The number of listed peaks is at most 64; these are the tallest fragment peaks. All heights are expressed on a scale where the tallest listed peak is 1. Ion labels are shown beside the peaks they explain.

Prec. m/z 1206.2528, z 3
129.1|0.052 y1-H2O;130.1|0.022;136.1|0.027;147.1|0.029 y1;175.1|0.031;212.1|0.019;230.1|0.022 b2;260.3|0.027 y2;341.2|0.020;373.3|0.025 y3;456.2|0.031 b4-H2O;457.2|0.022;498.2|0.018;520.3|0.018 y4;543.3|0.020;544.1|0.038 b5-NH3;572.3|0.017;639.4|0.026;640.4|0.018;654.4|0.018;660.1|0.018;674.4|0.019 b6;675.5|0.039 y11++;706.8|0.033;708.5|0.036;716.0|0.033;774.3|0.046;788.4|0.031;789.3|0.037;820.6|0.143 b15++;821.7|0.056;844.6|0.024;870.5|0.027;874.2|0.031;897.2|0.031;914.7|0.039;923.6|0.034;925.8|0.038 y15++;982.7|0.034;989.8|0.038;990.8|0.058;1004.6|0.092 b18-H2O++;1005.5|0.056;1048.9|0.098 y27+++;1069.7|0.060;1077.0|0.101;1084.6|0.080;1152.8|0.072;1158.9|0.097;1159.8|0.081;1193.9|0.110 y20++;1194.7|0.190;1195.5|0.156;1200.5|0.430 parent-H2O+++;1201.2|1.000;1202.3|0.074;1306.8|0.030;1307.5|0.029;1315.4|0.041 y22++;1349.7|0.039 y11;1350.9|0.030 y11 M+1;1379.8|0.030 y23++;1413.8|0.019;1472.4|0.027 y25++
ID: QTEDSLANEQDHLASKEEELKDVQNMNFLLK [fairly confident, 90%]
PTMs: none | Monoisotopic mass: 3615.7363 Da | Intensity explained: 32% | Species: Mus musculus | Precursor neutral mass: 3615.737 Da | Stretches of unproven order: Q1-T2, E3-D4, S5-L6, A7-N8, Q10-D11, H12-S15, E17-L20, K21-N27

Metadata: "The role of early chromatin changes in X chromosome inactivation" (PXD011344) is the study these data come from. Species of origin: Mus musculus. Sample conditions: strain: TX1072 female embryonic stem cell line or derived clone; material: embryonic stem cell nuclear extract; extract: anti-FLAG immunoprecipitation, on-bead digest. Enzymatic digestion was performed using trypsin. Instrument: Orbitrap Fusion; fragmentation: HCD. Fragment masses are of low resolution, good to about 0.5 m/z.